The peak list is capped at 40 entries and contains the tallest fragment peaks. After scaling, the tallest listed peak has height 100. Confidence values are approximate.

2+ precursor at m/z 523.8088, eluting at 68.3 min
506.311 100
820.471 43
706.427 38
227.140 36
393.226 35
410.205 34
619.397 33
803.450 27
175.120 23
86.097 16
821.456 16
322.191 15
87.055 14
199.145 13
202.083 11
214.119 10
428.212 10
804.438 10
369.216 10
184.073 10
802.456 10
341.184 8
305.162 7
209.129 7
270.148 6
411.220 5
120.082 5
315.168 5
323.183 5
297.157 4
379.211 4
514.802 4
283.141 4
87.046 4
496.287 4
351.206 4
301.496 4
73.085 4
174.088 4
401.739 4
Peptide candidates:
* (fo)-VVNSILAFR, probability 85%
* other, probability 15%
Formula: C48H79N13O13 | Theoretical neutral mass: 1045.5920 Da | Precursor mass error: +10.5 ppm | Cleavages seen: 7 of 8 | Protein: Aminoacylase-1 (ACY1, Q03154) | Taxon: Homo sapiens | Observed mass: 1045.603 Da | Order taken from the database: V1-V2
Interpreted peaks: y(1) = 175.120, y(2) = 322.191, y(3) = 393.226, y(4) = 506.311, y(5) = 619.397, y(6) = 706.427, y(7) = 820.471, b(2) = 227.140, b(3) = 341.184, b(4) = 428.212, y(2)-NH3 = 305.162, y(7)-H2O = 802.456, y(7)-NH3 = 803.450, y(7)-H2O++ = 401.739, b(2)-H2O = 209.129, b(4)-H2O = 410.205, a(2) = 199.145, precursor-H2O++ = 514.802, internal-NS-CO = 174.088, internal-NS-H2O = 184.073, internal-NS = 202.083, internal-VN = 214.119, internal-NSI-H2O = 297.157, internal-NSI = 315.168, immonium L/I = 86.097, immonium N = 87.055, immonium F = 120.082

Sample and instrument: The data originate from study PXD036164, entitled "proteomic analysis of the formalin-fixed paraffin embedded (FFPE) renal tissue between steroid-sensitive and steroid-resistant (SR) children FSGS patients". Sample organism: Homo sapiens. Conditions of this sample: material: kidney biopsy, formalin-fixed paraffin-embedded; clinical group: focal segmental glomerulosclerosis (children). The digestion used trypsin. The instrument in this experiment was Q Exactive HF; ions were fragmented by HCD.